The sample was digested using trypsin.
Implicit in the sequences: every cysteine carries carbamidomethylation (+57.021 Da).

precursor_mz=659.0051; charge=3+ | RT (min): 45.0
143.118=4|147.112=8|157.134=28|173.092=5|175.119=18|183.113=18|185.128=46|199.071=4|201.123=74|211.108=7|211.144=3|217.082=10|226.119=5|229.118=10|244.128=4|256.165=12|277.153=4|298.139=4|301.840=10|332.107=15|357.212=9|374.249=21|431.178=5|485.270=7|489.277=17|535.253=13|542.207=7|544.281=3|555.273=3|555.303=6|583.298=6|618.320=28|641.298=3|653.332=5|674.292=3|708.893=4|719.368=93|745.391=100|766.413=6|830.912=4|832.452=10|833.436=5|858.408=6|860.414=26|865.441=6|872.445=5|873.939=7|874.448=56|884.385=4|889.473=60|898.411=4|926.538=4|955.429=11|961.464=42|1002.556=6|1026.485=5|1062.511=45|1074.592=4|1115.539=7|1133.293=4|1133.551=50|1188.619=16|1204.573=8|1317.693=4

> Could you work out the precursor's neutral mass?
Take the m/z, subtract 1.00728, multiply what remains by 3, and you get 1973.993 Da.

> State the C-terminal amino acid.
R (arginine).

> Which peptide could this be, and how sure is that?
EVSEDVKDALGLTEDAKR
Certainty: 99%

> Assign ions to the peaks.
175.119 -> y1 | 199.071 -> SE-H2O internal | 201.123 -> a2 | 211.108 -> b2-H2O | 217.082 -> SE internal | 229.118 -> b2 | 244.128 -> KD internal | 298.139 -> b3-H2O | 332.107 -> SED internal | 374.249 -> y3 | 431.178 -> VSED internal | 489.277 -> y4 | 535.253 -> b10-NH3(2+) | 542.207 -> b5-H2O | 618.320 -> y5 | 653.332 -> p-NH3(3+) | 719.368 -> y6 | 832.452 -> y7 | 872.445 -> y8-NH3 | 873.939 -> y16(2+) | 889.473 -> y8 | 955.429 -> b9-H2O | 1002.556 -> y9 | 1188.619 -> y11
Further peaks fit a co-eluting peptide: LAATTDPLGEAMK, charge 2, m/z 659.34; its peaks: 147.112 -> y1 | 185.128 -> b2 | 256.165 -> b3 | 357.212 -> b4 | 745.391 -> y7 | 860.414 -> y8 | 961.464 -> y9 | 1062.511 -> y10 | 1133.551 -> y11